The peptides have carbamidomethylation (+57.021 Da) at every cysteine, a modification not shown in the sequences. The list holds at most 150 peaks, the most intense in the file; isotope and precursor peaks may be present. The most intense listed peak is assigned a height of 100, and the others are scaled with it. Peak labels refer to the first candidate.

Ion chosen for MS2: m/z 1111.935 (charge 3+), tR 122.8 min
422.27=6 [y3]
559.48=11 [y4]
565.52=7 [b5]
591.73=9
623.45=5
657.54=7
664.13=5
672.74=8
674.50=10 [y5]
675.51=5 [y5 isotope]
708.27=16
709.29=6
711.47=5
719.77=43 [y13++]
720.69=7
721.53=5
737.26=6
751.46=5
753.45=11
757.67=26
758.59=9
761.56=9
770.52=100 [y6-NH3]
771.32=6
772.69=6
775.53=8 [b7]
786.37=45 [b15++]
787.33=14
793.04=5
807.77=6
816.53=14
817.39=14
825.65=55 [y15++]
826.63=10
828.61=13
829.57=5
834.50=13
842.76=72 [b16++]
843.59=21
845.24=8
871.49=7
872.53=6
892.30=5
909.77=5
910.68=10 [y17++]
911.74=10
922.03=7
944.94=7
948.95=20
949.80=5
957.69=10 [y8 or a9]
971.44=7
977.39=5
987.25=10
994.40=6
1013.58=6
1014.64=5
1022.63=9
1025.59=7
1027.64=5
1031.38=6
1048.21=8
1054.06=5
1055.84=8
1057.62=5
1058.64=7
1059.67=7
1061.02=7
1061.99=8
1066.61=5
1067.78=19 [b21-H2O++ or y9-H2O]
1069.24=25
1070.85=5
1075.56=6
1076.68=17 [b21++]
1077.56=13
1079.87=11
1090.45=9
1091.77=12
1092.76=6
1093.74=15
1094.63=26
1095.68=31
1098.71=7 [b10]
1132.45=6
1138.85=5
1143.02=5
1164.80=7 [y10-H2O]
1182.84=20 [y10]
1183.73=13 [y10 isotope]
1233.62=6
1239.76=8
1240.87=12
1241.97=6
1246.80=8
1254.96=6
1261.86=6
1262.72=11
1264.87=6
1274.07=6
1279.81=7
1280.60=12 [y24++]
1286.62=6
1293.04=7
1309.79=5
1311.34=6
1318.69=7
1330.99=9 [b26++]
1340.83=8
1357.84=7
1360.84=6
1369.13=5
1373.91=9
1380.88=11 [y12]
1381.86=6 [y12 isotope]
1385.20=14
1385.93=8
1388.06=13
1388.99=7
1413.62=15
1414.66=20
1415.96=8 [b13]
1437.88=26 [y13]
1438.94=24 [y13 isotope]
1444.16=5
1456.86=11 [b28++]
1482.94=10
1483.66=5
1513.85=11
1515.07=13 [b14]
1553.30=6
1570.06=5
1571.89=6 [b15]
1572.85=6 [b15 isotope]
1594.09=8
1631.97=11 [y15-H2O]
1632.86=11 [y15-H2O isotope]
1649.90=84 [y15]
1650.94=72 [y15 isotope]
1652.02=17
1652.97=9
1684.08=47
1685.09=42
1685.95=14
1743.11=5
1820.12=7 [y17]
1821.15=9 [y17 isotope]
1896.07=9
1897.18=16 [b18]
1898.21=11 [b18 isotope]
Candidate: KIEHGPLPLIN(deam)MAVGIPDGPTPQGIIDHFQK
Est. probability: 75%
Could also be: KIEHGPLPLINMAVGIPDGPTPQGIIDHFQK selected as M+1 - 10%; anything else - 15%
Deamidation and a 13C precursor both add about 1 Da.
Source protein: Aminotransferase (NWMN_2460, A0A0H3KF73) | Neutral mass: 3332.783 Da

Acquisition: The sample is from Staphylococcus aureus subsp. aureus str. Newman. Sample conditions: strain: Newman; material: cells; medium: chemically defined medium without methionine; treatment: methionine addition after methionine deprivation; dose: 10 mM methionine; time: 240 min after methionine addition; method: Orbitrap Elite, label-free. The protein sample was treated with trypsin for digestion. Fragmentation was carried out by CID. Low-resolution MS/MS; allow 0.5 m/z on fragment masses.